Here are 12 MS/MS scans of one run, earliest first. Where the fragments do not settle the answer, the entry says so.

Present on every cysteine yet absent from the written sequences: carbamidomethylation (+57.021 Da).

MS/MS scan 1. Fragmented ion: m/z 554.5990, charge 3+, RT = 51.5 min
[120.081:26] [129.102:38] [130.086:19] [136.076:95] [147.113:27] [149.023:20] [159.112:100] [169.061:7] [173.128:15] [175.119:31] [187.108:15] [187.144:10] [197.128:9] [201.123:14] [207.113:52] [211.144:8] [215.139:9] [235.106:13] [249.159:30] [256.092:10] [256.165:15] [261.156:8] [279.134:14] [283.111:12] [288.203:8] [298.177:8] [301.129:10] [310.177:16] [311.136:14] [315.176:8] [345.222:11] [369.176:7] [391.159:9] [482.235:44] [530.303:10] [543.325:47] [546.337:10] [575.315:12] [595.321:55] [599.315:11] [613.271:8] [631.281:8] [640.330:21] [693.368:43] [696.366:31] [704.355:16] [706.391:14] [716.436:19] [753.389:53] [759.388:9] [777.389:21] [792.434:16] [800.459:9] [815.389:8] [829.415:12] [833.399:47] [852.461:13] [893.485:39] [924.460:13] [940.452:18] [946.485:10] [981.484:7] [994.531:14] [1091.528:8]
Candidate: SVEGSYVYHSGSVYK (0.90)
Peak labels:
y1-H2O	129.102
y1-NH3	130.086
imm Y	136.076
y1	147.113
a2	159.112
b2	187.108
y2	310.177
y6	640.330
y7	777.389
y8	940.452
Probable co-eluting peptide: ITTVYNQIR, charge 2, m/z 554.31; its peaks: y1 175.119, b2 215.139, y2 288.203, y4 530.303, y5 693.368, y6 792.434, y7 893.485, y8 994.531

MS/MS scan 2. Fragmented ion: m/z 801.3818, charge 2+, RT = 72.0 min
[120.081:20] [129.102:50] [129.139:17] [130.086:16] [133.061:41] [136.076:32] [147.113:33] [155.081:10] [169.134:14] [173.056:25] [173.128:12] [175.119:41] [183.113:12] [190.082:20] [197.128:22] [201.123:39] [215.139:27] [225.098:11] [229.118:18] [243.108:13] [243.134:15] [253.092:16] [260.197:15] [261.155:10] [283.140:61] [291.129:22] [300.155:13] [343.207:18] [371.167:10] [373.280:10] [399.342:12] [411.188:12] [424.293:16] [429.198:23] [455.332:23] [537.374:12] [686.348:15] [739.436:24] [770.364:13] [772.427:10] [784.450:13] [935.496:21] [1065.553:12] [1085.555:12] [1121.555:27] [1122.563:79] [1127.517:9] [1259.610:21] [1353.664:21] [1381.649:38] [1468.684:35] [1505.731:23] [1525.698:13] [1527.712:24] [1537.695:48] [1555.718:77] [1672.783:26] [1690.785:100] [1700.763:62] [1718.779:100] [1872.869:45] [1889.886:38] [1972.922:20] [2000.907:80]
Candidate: DIDHGEYAGNIIER (0.90)
Peak labels:
imm Y	136.076
y1	175.119
a2	201.123
b2	229.118
y7	772.427
y8	935.496
y10	1121.555

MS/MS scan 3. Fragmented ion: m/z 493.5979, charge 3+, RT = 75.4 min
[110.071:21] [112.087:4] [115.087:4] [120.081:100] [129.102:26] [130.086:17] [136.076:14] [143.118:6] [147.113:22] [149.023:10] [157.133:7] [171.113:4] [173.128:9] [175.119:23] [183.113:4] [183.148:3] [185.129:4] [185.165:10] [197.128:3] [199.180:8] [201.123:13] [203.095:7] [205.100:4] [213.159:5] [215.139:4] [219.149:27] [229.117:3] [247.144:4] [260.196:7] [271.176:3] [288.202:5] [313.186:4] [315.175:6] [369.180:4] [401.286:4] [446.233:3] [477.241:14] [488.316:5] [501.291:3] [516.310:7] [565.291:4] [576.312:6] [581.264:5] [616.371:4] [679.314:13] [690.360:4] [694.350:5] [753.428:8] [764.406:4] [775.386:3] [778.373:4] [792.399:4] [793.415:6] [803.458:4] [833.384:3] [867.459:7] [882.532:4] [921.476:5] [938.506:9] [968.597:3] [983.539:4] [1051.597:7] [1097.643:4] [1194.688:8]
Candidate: FRM[Oxidation]PQSSLDIIR (0.90)
Peak labels:
imm R-NH3	112.087
imm F	120.081
y1	175.119
y2-NH3	271.176
y2	288.202
y3	401.286
y4	516.310
y7	803.458

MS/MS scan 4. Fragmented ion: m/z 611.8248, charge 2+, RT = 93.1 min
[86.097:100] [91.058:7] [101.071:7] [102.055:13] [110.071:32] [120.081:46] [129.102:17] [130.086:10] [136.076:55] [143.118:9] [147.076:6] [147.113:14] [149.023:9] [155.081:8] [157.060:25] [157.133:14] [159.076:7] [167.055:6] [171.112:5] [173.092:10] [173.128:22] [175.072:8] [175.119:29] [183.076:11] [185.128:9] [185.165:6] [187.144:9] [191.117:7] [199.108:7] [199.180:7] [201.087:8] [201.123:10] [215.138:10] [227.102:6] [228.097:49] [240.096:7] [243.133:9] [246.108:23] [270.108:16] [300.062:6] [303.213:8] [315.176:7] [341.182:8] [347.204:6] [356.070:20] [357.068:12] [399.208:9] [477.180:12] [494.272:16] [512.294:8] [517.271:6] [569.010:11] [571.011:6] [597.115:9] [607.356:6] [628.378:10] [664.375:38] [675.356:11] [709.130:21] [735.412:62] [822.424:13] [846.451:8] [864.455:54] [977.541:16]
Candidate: SSALEAGLFATR (0.99)
Peak labels:
imm L/I	86.097
imm E	102.055
imm F	120.081
int. GL-CO	143.118
a2	147.076
int. AT-H2O	155.081
b2-H2O	157.060
int. AL-CO	157.133
int. SA	159.076
int. GL	171.112
int. AT	173.092
b2	175.072
y1	175.119
int. EA-H2O	183.076
int. AL	185.128
int. EA	201.087
int. LE-CO	215.138
b3-H2O	228.097
int. LE	243.133
b3	246.108
b4-H2O	341.182
y3	347.204
y4	494.272
y5	607.356
y6	664.375
y7	735.412
y8-H2O	846.451
y8	864.455
y9	977.541

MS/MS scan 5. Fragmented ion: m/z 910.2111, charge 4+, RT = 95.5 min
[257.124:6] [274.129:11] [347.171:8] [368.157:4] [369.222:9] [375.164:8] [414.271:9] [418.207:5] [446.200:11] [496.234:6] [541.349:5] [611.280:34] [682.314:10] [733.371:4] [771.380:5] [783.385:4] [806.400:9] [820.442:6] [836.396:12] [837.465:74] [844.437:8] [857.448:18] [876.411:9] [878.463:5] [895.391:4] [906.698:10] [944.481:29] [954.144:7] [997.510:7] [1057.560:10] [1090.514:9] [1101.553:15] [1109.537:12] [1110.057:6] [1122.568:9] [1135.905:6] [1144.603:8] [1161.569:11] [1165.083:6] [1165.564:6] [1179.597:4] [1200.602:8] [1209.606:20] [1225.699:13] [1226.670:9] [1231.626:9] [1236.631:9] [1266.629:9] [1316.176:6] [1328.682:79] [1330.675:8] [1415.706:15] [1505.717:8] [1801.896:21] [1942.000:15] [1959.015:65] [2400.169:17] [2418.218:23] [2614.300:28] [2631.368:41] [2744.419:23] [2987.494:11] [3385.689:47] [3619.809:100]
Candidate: HPTSNLEDITIAQGSDSHIRPFTPADQSPRPPR (0.90)
Peak labels:
int. AQG	257.124
y3	369.222
y13(2+)	733.371
b22(3+)	806.400
y7-NH3	820.442
y7	837.465
b30(3+)	1090.514
y30(3+)	1101.553
y21-NH3(2+)	1165.083
b22-NH3(2+)	1200.602
y24(2+)	1316.176
y17-NH3	1942.000
y17	1959.015
b22-NH3	2400.169
y24-NH3	2614.300
y24	2631.368
y25	2744.419
y31-H2O	3385.689

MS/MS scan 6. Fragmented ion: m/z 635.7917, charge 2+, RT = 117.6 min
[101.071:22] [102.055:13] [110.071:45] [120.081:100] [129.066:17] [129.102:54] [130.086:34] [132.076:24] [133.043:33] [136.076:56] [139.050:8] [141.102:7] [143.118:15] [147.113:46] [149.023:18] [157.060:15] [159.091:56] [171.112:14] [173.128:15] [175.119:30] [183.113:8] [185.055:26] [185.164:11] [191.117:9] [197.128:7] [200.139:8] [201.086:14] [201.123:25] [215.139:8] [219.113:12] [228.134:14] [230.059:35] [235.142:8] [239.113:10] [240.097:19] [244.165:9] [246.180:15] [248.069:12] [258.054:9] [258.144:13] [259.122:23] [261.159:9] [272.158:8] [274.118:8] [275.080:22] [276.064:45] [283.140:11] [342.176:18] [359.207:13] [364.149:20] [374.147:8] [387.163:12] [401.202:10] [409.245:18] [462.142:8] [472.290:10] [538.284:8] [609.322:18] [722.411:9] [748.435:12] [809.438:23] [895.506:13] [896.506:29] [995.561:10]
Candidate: CDWSIAEYVK (0.99)
Peak labels:
imm E	102.055
y1-H2O	129.102
y1-NH3	130.086
a1	133.043
imm Y	136.076
y1	147.113
imm W	159.091
y2	246.180
a2	248.069
b2-H2O	258.054
int. SIA	272.158
b2	276.064
int. AEY	364.149
int. SIAE	401.202
y3	409.245
b3	462.142
y4	538.284
y5	609.322
y6	722.411
y7	809.438
Probable co-eluting peptide: NCVFLYLPSR, charge 2, m/z 634.83; its peaks: y1 175.119, b2 275.080, b3 374.147, y4 472.290, y6 748.435, y7 895.506

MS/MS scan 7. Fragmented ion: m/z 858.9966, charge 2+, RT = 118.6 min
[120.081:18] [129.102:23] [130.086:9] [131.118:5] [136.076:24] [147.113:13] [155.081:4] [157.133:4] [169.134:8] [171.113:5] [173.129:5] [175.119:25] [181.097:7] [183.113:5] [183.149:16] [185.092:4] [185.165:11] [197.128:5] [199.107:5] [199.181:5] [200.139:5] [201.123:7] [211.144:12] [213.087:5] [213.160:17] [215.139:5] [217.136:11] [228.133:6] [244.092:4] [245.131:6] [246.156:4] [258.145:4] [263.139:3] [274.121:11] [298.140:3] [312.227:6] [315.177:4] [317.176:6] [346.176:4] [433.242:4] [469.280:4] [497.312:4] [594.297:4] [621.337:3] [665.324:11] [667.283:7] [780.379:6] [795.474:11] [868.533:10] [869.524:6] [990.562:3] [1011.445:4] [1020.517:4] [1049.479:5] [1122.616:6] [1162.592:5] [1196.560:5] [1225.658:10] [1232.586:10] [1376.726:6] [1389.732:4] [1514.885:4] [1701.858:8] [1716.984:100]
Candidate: VLVYMSRPEAVLLAR (0.90)
Peak labels:
imm Y	136.076
y1	175.119
a2	185.165
b2	213.160
y2	246.156
b3	312.227
precursor	1716.984

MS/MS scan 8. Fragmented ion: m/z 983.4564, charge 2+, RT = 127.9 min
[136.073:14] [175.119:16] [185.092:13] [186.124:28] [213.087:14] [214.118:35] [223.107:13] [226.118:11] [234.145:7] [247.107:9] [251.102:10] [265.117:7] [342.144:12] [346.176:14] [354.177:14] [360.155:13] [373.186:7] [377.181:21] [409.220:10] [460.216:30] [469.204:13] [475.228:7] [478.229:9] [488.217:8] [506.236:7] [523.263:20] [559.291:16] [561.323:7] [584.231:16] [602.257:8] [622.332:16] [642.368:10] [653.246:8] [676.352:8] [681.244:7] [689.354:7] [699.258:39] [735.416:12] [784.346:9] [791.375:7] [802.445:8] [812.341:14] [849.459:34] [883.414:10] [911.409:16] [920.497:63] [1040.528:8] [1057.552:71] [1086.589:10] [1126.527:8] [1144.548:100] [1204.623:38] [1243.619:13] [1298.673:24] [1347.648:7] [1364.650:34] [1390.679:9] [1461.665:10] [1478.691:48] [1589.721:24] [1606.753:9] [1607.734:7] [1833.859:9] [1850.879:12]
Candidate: DPFQNCFHANLVNSFR (0.99)
Peak labels:
y1	175.119
a2	185.092
b2	213.087
b3-H2O	342.144
b3	360.155
int. PFQ	373.186
y3	409.220
a4	460.216
b4	488.217
y4-NH3	506.236
y4	523.263
b5	602.257
y5	622.332
y6	735.416
y7	849.459
y8	920.497
y9-NH3	1040.528
y9	1057.552
y10	1204.623
y11	1364.650
y12-NH3	1461.665
y12	1478.691
y13-NH3	1589.721
y13	1606.753
y15-NH3	1833.859
y15	1850.879
Probable co-eluting peptide: NVYTVFVPQQDDDIVSK, charge 2, m/z 983.99; its peaks: b2 214.118, y2 234.145, b3 377.181, b4 478.229, y5 561.323, y6 676.352, y7 791.375, y10 1144.548, y11 1243.619, y12 1390.679

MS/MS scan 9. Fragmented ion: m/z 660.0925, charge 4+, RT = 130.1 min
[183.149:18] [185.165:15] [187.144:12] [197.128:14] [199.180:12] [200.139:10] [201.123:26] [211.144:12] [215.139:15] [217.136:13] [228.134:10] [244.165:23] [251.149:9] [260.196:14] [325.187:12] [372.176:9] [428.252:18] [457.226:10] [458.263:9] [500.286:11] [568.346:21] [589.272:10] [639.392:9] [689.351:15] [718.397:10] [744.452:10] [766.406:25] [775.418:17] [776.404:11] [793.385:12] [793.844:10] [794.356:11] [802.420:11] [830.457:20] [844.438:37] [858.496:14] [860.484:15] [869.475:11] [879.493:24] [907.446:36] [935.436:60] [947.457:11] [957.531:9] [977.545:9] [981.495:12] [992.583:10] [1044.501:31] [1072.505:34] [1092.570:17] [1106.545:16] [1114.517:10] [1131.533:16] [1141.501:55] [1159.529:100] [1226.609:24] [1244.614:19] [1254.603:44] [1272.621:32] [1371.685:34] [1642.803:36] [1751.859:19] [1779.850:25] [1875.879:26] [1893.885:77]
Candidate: LRTEAFGCHSIVVDGHNIEELLK (0.99)
Peak labels:
y3(2+)	187.144
int. NI-CO	200.139
int. SI	201.123
int. NI	228.134
y2	260.196
int. IEE	372.176
b4	500.286
b6	718.397
y6	744.452
b7	775.418
b14(2+)	793.385
y7	858.496
a8	907.446
b8	935.436
b17(2+)	947.457
y8-H2O	977.545
a9	1044.501
b9	1072.505
a10	1131.533
b10-H2O	1141.501
b10	1159.529
b11-H2O	1254.603
b11	1272.621
b12	1371.685
b15	1642.803
a16	1751.859
b16	1779.850
b17-H2O	1875.879
b17	1893.885

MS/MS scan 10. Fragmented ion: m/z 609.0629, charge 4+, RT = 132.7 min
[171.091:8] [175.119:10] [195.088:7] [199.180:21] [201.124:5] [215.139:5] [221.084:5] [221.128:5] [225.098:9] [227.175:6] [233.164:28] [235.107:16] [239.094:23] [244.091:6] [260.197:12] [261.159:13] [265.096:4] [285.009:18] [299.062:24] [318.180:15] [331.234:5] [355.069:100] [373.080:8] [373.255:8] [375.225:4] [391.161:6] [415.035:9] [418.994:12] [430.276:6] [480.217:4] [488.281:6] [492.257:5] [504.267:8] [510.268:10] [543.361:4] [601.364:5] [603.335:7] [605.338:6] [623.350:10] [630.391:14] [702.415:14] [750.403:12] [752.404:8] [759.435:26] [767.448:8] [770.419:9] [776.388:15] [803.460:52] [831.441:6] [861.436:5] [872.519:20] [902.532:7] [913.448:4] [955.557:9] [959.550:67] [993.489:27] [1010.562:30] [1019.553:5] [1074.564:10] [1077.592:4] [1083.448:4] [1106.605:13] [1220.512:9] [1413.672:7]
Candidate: HSATLIFLHGLGDTGHGWSDALK (0.90)
Peak labels:
b2	225.098
y2	260.197
y3	331.234
b5-H2O	492.257
b5	510.268
b6-H2O	605.338
b6	623.350
b7-H2O	752.404
b7	770.419
y7	776.388
y8	913.448
b10	1077.592
y14	1413.672

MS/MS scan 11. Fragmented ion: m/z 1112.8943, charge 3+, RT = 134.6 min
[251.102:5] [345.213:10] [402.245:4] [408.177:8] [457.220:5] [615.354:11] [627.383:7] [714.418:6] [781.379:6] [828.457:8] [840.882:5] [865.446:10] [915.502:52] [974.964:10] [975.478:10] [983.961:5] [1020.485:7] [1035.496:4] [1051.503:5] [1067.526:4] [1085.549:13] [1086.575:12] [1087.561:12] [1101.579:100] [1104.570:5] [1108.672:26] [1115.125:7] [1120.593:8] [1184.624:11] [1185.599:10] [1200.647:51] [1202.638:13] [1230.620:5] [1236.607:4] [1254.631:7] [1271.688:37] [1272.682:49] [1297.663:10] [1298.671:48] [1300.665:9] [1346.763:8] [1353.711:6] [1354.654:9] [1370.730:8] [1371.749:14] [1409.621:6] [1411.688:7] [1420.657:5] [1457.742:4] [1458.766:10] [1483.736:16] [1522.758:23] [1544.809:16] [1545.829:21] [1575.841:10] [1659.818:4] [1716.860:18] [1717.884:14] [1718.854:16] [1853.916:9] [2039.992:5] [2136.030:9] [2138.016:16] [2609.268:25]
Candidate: LGVSANSVHGYVIGEHGDSSVAVWSNVNVAGVR (0.99)
Peak labels:
y4	402.245
int. VHGY	457.220
y6	615.354
y7	714.418
y8	828.457
b9	865.446
y9	915.502
b20-H2O(2+)	974.964
b20(2+)	983.961
y20(2+)	1020.485
b11-H2O	1067.526
b11	1085.549
y10	1101.579
b12	1184.624
y11	1200.647
y24(2+)	1236.607
y12-NH3	1254.631
y12	1271.688
y12 isotope	1272.682
b13	1297.663
y13-NH3	1353.711
y26(2+)	1354.654
y13	1370.730
b15	1483.736
y15	1544.809
y16	1659.818
y17	1716.860
y18	1853.916
y20	2039.992
y21-NH3	2136.030
y25	2609.268

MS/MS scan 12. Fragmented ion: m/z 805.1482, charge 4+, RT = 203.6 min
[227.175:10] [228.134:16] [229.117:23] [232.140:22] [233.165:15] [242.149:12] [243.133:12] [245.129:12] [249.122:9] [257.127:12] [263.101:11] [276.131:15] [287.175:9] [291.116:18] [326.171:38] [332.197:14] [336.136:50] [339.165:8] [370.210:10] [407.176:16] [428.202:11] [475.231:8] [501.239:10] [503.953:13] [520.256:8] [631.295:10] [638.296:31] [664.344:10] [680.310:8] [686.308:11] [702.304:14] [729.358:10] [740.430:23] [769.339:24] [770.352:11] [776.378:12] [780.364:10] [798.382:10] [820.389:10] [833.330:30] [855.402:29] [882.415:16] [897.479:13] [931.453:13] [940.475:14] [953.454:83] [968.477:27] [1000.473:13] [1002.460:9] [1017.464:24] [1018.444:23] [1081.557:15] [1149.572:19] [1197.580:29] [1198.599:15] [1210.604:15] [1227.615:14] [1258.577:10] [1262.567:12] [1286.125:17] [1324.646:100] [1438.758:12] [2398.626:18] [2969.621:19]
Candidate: GMFALLPLDTFSHGILENPFALMHQM[Oxidation]DR (0.50) or GMFALLPLDTFSHGILENPFALM[Oxidation]HQMDR (0.40)
Peak labels under the best match:
b3	336.136
b4	407.176
y4-CH4SO	501.239
b5	520.256
y10(2+)	631.295
y5	702.304
y6-CH4SO	769.339
y6	833.330
y8	1017.464
y10-CH4SO	1197.580

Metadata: The sample was sourced from Schistosoma mansoni. Sample details: material: male head; time: adult, 45 days after mouse infection; sex: male. Protease: trypsin.